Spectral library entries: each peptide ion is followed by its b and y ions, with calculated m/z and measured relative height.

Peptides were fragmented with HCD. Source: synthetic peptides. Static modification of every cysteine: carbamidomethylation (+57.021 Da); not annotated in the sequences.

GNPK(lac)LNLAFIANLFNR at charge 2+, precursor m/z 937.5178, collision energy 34
172.072  40 b2; 175.119  100 y1
734.394  70 y6; 994.547  81 y8
1065.584  71 y9; 1292.711  53 y11

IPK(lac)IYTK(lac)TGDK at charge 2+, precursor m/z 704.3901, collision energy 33
147.113  10 y1; 211.144  13 b2
262.140  3 y2; 319.161  8 y3
411.260  40 b3; 420.209  13 y4
524.344  5 b4; 599.322  4 y9(2+)
620.325  8 y5; 647.848  100 y10(2+)
687.408  2 b5; 721.373  14 y6
884.436  47 y7; 988.571  20 b7
997.520  50 y8; 1197.636  24 y9
1294.689  8 y10

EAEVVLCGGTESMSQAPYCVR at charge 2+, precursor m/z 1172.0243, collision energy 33
175.119  17 y1; 201.087  15 b2
274.187  4 y2; 330.130  62 b3
429.198  42 b4; 434.218  13 y3
528.266  23 b5; 597.281  6 y4
641.350  4 b6; 694.334  100 y5
765.371  40 y6; 801.381  3 b7
893.430  14 y7; 980.462  35 y8
1111.502  15 y9; 1198.534  39 y10
1327.577  15 y11; 1428.625  10 y12
1485.646  23 y13; 1542.667  72 y14
1702.698  54 y15; 1815.782  39 y16
1914.851  16 y17

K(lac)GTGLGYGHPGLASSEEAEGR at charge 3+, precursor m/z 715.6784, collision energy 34
175.119  16 y1; 232.140  10 y2
258.145  22 b2; 359.193  14 b3
416.214  4 b4; 432.220  7 y4
472.235  4 b9(2+); 561.263  10 y5
601.786  19 y12(2+); 670.315  5 y13(2+)
698.826  7 y14(2+); 749.383  4 b7
777.337  8 y7; 780.358  3 y15(2+)
808.869  26 y16(2+); 864.369  24 y8
893.921  10 y18(2+); 935.406  20 y9
943.463  6 b9; 944.445  18 y19(2+)
972.956  21 y20(2+); 1048.491  5 y10
1105.512  13 y11; 1202.565  100 y12
1339.624  3 y13; 1396.645  3 y14

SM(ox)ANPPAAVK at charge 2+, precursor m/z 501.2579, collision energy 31
147.113  38 y1; 235.075  68 b2
246.181  7 y2; 291.684  4 y6(2+)
306.112  18 b3; 317.218  3 y3
348.706  1 y7(2+); 384.224  6 y8(2+)
388.255  7 y4; 420.155  7 b4
457.742  2 y9(2+); 485.308  10 y5
517.208  1 b5; 582.361  100 y6
685.297  1 b7; 696.404  20 y7
756.334  3 b8; 767.441  40 y8
855.403  2 b9

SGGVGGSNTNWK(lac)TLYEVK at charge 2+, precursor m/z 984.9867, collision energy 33
145.061  22 b2; 147.113  43 y1
202.082  100 b3; 246.181  70 y2
301.151  21 b4; 375.224  45 y3
415.194  12 b6; 502.226  6 b7
538.287  81 y4; 651.371  50 y5
752.419  95 y6; 831.359  5 b10
952.535  80 y7; 1017.438  5 b11
1138.614  43 y8; 1252.657  33 y9
1353.705  34 y10; 1431.686  5 b14
1467.748  20 y11; 1554.780  15 y12
1594.750  5 b15; 1611.801  12 y13
1668.823  28 y14

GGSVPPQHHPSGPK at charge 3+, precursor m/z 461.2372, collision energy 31
147.113  6 y1; 202.082  7 b3
244.166  4 y2; 301.151  5 b4
301.187  5 y3; 311.669  3 y6(2+)
380.198  2 y7(2+); 398.203  1 b5
444.228  13 y8(2+); 485.272  10 y5
492.754  33 y9(2+); 541.281  100 y10(2+)
622.331  4 y6; 759.390  5 y7
984.501  6 y9

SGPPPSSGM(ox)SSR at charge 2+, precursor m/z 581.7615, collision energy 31
145.061  5 b2; 175.119  7 y1
242.114  25 b3; 262.151  2 y2
339.166  10 b4; 412.682  18 y8(2+)
436.219  1 b5; 461.208  68 y9(2+)
496.218  3 y4; 509.735  100 y10(2+)
553.240  2 y5; 640.272  3 y6
727.304  7 y7; 824.357  41 y8
921.409  67 y9; 1018.462  1 y10

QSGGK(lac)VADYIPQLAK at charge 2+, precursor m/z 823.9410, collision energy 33
147.113  6 y1; 216.098  7 b2
218.150  9 y2; 273.119  2 b3
330.141  28 b4; 331.234  13 y3
459.293  3 y4; 530.257  5 b5
556.345  100 y5; 629.325  2 b6
669.429  9 y6; 832.493  8 y7
947.520  10 y8; 978.453  2 b9
1018.557  31 y9; 1091.537  2 b10
1117.625  16 y10; 1431.784  3 y13

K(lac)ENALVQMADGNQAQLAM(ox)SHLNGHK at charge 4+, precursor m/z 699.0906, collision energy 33
147.113  21 y1; 284.172  4 y2
314.669  6 b5(2+); 330.166  13 b2
341.193  8 y3; 364.203  26 b6(2+)
444.209  16 b3; 455.236  16 y4
470.227  3 y8(2+); 493.752  5 b8(2+)
505.745  5 y9(2+); 515.246  62 b4
562.287  11 y10(2+); 568.320  12 y5
603.288  7 y17(3+); 626.317  7 y11(2+)
628.330  100 b5; 661.835  20 y12(2+)
705.379  12 y6; 725.865  9 y13(2+)
727.398  43 b6; 782.886  6 y14(2+)
792.411  19 y7; 811.397  32 y15(2+)
835.894  4 b15(2+); 855.457  34 b7
868.910  30 y16(2+); 892.436  7 b16(2+)
904.429  31 y17(2+); 939.447  22 y8
969.949  17 y18(2+); 1010.484  30 y9
1123.568  30 y10; 1251.626  15 y11
1322.663  13 y12